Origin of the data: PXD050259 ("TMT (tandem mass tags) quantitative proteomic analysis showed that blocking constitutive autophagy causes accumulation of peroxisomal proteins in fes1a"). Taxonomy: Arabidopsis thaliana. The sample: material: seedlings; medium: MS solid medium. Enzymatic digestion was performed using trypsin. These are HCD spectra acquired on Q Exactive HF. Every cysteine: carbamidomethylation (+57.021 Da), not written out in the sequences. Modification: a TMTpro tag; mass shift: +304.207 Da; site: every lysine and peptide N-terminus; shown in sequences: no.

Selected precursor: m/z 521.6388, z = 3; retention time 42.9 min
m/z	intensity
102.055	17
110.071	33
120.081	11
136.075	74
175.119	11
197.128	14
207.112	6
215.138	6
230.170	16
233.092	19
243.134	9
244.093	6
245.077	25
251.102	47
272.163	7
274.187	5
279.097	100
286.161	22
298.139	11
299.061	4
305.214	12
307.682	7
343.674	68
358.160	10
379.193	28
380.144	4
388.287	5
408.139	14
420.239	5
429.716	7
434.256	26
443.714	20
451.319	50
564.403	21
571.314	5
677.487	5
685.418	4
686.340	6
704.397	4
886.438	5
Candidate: EHDAELLK (prob. 0.99)
Calculated mass: 1561.8961 Da
Explained intensity: 42%
Backbone bonds with an ion: 7 of 7
Ion assignments:
451.32	y(1) +K
564.40	y(2) +L
677.49	y(3) +L
434.26	b(1) +E
571.31	b(2) +H
286.16	b(2)(2+)
686.34	b(3) +D
343.67	b(3)(2+)
379.19	b(4)(2+) +A
443.71	b(5)(2+) +E
102.06	Imm-E
110.07	Imm-H
305.21	tag ion